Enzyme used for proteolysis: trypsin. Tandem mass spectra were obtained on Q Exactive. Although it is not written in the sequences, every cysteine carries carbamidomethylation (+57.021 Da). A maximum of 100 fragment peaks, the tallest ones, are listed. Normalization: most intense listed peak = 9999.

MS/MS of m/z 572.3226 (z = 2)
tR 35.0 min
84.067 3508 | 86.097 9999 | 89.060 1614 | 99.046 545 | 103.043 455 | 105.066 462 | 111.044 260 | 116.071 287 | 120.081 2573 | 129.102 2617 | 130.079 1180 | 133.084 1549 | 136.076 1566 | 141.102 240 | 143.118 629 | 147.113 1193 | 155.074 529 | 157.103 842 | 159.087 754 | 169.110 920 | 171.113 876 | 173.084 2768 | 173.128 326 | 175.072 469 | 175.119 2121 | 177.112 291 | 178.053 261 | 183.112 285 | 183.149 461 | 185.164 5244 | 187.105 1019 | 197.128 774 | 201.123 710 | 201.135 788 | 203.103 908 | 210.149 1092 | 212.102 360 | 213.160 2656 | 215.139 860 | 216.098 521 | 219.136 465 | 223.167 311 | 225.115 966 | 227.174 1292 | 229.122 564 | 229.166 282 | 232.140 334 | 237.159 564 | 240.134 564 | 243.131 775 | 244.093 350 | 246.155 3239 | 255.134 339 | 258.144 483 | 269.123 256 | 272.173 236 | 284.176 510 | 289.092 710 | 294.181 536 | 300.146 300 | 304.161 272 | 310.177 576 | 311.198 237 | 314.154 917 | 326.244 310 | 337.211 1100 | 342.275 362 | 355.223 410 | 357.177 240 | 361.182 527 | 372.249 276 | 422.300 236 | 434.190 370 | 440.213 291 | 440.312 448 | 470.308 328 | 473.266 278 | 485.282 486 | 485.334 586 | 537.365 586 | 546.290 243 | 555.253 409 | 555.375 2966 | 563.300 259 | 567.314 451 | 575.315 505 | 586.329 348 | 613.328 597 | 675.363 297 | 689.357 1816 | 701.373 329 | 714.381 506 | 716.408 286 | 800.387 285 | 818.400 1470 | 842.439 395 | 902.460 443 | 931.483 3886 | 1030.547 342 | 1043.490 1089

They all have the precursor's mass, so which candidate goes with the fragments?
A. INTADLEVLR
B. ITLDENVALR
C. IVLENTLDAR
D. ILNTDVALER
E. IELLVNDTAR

Final answer: C, IVLENTLDAR.

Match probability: 0.99
Fragment assignments:
* 86.097 = imm. L/I
* 175.119 = y1
* 185.164 = a2
* 213.160 = b2
* 246.155 = y2
* 326.244 = b3
* 357.177 = LEN internal
* 361.182 = y3
* 575.315 = y5
* 689.357 = y6
* 800.387 = y7-H2O
* 818.400 = y7
* 931.483 = y8
* 1030.547 = y9